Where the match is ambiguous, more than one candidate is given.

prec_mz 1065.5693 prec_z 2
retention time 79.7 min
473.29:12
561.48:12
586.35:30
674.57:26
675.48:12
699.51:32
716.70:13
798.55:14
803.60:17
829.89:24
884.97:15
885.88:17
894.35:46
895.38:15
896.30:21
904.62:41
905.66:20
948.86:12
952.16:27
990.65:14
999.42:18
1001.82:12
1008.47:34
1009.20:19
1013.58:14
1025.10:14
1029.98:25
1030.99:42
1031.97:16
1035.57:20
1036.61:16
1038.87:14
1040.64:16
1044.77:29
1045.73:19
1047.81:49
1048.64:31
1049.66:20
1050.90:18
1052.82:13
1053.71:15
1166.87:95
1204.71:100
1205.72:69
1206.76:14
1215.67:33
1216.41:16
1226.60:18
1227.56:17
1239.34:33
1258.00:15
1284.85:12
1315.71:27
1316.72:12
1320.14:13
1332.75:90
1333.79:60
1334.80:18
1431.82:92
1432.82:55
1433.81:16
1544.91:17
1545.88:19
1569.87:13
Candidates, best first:
* DLDELIVQHYTELTTAIR (0.90)
Calculated monoisotopic mass: 2129.1004 Da
Precursor error: +11.1 ppm
Protein: Exocyst complex component 4 (Exoc4, O35382)
Residues: 57-74
Organism: Mus musculus
Observed mass: 2129.124 Da
Stretches of unproven order: L2-D3, H9-Y10, T14-R18
Annotation:
473.29:12 b4+
561.48:12 y5+
586.35:30 b5+
674.57:26 y6+
675.48:12 y6+ M+1
699.51:32 b6+
716.70:13 y12++
798.55:14 b7+
803.60:17 y7+
829.89:24 n/a
884.97:15 n/a
885.88:17 n/a
894.35:46 y15++
895.38:15 n/a
896.30:21 n/a
904.62:41 y8+
905.66:20 y8+ M+1
948.86:12 n/a
952.16:27 n/a
990.65:14 n/a
999.42:18 n/a
1001.82:12 n/a
1008.47:34 y17++
1009.20:19 n/a
1013.58:14 n/a
1025.10:14 n/a
1029.98:25 n/a
1030.99:42 n/a
1031.97:16 n/a
1035.57:20 a9+
1036.61:16 n/a
1038.87:14 n/a
1040.64:16 n/a
1044.77:29 n/a
1045.73:19 n/a
1047.81:49 n/a
1048.64:31 n/a
1049.66:20 n/a
1050.90:18 n/a
1052.82:13 n/a
1053.71:15 n/a
1166.87:95 n/a
1204.71:100 y10+
1205.72:69 y10+ M+1
1206.76:14 n/a
1215.67:33 n/a
1216.41:16 n/a
1226.60:18 b10+
1227.56:17 b10+ M+1
1239.34:33 n/a
1258.00:15 n/a
1284.85:12 n/a
1315.71:27 y11-NH3+
1316.72:12 y11-NH3+ M+1
1320.14:13 n/a
1332.75:90 y11+
1333.79:60 y11+ M+1
1334.80:18 n/a
1431.82:92 y12+
1432.82:55 y12+ M+1
1433.81:16 n/a
1544.91:17 y13+
1545.88:19 y13+ M+1
1569.87:13 b13+

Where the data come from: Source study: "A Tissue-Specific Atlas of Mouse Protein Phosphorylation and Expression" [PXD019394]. Sample origin: Mus musculus. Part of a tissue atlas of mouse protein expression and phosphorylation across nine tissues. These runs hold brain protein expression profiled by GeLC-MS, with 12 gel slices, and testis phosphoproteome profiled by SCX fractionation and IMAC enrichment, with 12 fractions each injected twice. The sample: run type: fraction series; material: brain; extract: whole proteome, in-gel tryptic digest; fraction: 5. The protease used was trypsin. Mass spectrometer: LTQ Orbitrap. Fragmentation method: CID. Fragment m/z values are accurate only to about 0.5.